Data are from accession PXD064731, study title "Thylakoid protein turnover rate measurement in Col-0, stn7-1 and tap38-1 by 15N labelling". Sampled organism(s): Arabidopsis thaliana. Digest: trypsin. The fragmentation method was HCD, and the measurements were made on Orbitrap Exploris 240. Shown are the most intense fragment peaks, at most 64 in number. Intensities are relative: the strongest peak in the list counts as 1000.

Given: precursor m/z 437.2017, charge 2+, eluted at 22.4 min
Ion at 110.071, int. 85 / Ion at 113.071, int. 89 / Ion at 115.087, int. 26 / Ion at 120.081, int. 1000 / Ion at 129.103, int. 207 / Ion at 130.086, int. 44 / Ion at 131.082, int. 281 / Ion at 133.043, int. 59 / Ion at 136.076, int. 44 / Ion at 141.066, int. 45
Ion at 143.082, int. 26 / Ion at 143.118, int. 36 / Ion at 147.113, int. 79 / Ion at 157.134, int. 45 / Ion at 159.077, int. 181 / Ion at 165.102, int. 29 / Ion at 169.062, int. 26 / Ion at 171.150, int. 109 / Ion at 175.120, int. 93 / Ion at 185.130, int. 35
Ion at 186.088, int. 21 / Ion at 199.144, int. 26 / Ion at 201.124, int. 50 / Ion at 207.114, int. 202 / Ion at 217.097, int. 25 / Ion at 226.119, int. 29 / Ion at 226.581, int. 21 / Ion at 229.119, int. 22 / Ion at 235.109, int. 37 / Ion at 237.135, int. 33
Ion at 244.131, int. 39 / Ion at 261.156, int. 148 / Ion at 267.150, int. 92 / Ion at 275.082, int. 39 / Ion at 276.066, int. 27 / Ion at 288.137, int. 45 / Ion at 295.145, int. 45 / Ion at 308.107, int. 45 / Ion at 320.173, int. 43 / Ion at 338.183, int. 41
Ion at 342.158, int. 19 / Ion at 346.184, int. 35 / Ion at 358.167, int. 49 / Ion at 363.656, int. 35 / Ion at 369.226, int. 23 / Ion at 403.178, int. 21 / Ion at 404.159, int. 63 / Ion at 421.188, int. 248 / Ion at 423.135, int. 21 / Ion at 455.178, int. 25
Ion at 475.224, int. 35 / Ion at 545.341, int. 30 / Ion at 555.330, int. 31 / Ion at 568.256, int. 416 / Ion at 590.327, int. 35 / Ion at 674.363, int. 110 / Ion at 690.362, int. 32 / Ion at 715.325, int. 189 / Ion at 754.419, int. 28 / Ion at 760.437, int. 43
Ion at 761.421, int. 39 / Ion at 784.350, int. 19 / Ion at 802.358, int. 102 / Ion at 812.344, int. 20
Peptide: ASFFC[Carbamidomethyl]NK (high)
Mods: carbamidomethylation on C5
Calculated mass: 872.3851 Da
Bond coverage: 6 of 6
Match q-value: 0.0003
From protein: NAD(P)H-quinone oxidoreductase subunit 5, chloroplastic (ndhF, P56752)
Organism: Arabidopsis thaliana
Observed mass: 872.389 Da
Interpreted peaks: imm(F) 120.081, y1-18 129.103, y1-17 130.086, a2 131.082, imm(C(cam)) 133.043, b2-18 141.066, y1 147.113, b2 159.077, internal-SF-28 207.114, internal-SF-18 217.097, internal-SF 235.109, y2-17 244.131, y2 261.156, internal-FF-28 267.150, internal-C[Carbamidomethyl]N 275.082, b3-18 288.137, internal-FF 295.145, internal-FC[Carbamidomethyl] 308.107, y5^2 358.167, y3-18 403.178, y3-17 404.159, y3 421.188, internal-FFC[Carbamidomethyl] 455.178, y4 568.256, y5 715.325, y6-18 784.350, y6 802.358